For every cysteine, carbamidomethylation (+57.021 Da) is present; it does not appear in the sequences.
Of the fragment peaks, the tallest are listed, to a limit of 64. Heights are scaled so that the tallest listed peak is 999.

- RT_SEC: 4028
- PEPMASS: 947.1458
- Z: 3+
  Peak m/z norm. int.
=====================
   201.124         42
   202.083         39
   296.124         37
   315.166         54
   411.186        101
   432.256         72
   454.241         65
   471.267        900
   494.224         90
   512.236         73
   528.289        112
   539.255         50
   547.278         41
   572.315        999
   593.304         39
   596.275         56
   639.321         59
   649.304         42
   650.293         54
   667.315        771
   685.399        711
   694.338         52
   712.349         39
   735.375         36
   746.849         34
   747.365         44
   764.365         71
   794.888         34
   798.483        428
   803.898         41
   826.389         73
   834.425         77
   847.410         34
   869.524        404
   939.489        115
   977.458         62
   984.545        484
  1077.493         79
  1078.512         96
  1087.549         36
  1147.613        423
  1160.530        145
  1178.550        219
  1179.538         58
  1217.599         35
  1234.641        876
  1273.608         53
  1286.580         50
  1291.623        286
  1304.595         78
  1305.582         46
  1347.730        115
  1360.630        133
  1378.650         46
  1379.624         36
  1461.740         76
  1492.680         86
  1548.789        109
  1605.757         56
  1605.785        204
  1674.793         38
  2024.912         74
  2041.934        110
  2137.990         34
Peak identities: b2 at 201.124, int SN at 202.083, int LSN at 315.166, int PPTD at 411.186, y4-NH3 at 454.241, y4 at 471.267, int PPTDT at 512.236, b5 at 539.255, y5 at 572.315, b6 at 596.275, a7 at 639.321, b7-H2O at 649.304, b7-NH3 at 650.293, b7 at 667.315, y6 at 685.399, b15++ at 746.849, b8 at 764.365, b16-NH3++ at 794.888, y7 at 798.483, y8 at 869.524, y17++ at 939.489, b19-NH3++ at 977.458, y9 at 984.545, b11 at 1077.493, y10 at 1147.613, b12-H2O at 1160.530, b12 at 1178.550, y11-NH3 at 1217.599, y11 at 1234.641, b13-H2O at 1273.608, b13 at 1291.623, y12 at 1347.730, b14-H2O at 1360.630, b14 at 1378.650, b15 at 1492.680, y14 at 1548.789, b16 at 1605.785, b17-H2O at 1674.793, b20-NH3 at 2024.912, b20 at 2041.934, b21-NH3 at 2137.990
Match: SLSNHGAPPTDTLSNLSYDALITPAQR (almost certain, 99%)
Modifications: none
Formula: C122H195N35O43
Mass error: +0.3 ppm
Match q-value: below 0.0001
Source protein: L-lactate dehydrogenase (cytochrome) (SMACR_00944, A0A8S8ZPE8)
Taxon: Sordaria macrospora
Observed mass: 2838.416 Da

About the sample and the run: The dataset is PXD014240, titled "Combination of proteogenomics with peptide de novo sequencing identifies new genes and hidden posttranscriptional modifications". The sample originates from Sordaria macrospora. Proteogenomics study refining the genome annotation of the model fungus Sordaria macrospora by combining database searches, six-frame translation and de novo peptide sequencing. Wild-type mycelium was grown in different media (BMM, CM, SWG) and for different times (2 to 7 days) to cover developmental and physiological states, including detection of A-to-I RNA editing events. Conditions of this sample: strain: R19027 (wild type); genotype: wild type; genome: PRJNA391581; material: mycelium; time: 7 days; medium: BMM liquid medium; method: trypsin digestion, pH 8. The protease here was trypsin.